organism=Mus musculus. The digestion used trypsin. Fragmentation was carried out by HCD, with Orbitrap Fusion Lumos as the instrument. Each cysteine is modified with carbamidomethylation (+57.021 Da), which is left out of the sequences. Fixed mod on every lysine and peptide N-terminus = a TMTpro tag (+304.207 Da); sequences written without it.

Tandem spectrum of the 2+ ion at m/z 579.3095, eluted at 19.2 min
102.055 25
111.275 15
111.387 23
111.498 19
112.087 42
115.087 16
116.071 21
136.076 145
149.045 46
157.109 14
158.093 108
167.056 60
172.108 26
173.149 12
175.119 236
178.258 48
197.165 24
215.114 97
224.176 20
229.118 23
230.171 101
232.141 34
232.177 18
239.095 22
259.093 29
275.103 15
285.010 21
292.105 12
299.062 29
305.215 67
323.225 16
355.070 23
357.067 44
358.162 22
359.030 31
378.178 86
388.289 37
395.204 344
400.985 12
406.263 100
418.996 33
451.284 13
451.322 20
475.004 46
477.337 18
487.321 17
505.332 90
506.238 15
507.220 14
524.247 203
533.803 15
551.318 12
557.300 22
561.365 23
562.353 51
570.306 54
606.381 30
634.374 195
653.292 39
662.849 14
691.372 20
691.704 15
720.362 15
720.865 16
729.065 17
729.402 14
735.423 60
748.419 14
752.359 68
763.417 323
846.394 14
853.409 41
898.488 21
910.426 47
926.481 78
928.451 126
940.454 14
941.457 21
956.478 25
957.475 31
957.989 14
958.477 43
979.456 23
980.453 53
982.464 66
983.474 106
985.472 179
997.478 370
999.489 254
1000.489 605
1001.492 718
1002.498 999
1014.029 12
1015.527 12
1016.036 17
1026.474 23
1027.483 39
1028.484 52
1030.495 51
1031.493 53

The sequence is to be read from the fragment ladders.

The precursor's neutral mass is 1156.604 Da, given m/z 579.3095 and charge 2+.

The y ions, taken from the C-terminus, build up from water plus a proton (19.018):
y1 175.119: +156.101 = R
y2 232.141: +57.022 = G
y3 395.204: +163.063 = Y
y4 524.247: +129.043 = E
y5 653.292: +129.045 = E
y6 752.359: +99.067 = V
Step from the last y ion to MH+: 405.25 = T with the terminal +304.21

The b series goes from the N-terminus, and its starting value is a proton (1.007):
b1 406.263: +405.256 = T with the terminal +304.21
b2 505.332: +99.069 = V
b3 634.374: +129.042 = E
b4 763.417: +129.043 = E
b5 926.481: +163.064 = Y
Taking water and the last b ion from MH+ leaves 213.12 = a gap that could be G + R, or N + V

TVEEYGR is the matched peptide, and its calculated mass is 1156.605 Da.

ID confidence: firm
Fragment annotation:
- 102.06: imm. E
- 112.09: imm. R-NH3
- 136.08: imm. Y
- 157.11: y1-H2O
- 158.09: y1-NH3
- 175.12: y1
- 215.11: y2-NH3
- 232.14: y2
- 305.22: tag ion
- 358.16: int(VEE)
- 378.18: y3-NH3
- 395.20: y3
- 406.26: b1
- 477.34: a2
- 487.32: b2-H2O
- 505.33: b2
- 506.24: y4-H2O
- 507.22: y4-NH3
- 524.25: y4
- 570.31: precursor-H2O^2
- 606.38: a3
- 634.37: b3
- 653.29: y5
- 735.42: a4
- 752.36: y6
- 763.42: b4
- 898.49: a5
- 926.48: b5